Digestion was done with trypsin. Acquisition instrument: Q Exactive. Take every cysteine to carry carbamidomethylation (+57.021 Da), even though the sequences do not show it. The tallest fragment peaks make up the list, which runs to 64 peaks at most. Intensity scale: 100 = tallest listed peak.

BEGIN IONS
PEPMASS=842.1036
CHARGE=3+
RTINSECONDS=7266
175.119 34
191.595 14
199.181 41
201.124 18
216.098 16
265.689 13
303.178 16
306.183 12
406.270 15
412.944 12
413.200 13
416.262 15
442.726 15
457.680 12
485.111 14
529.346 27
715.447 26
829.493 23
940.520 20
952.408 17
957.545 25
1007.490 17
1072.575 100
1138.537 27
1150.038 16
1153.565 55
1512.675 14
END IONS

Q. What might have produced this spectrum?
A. ILNTHMDSLQWIDQNSVLLQR
Estimated confidence: 0.99
Lower-ranked matches: none found

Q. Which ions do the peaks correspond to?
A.
- y1, 175.119
- a2, 199.181
- int. SL, 201.124
- int. NT, 216.098
- y2, 303.178
- b7^2, 413.200
- y3, 416.262
- y4, 529.346
- y6, 715.447
- y7, 829.493
- y8-NH3, 940.520
- y8, 957.545
- b9-H2O, 1007.490
- y9, 1072.575
- b10, 1153.565

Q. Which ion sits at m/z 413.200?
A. The peak at m/z 413.200 is the ion b7^2, which here means the first 7 residues (ILNTHMD), charge 2+.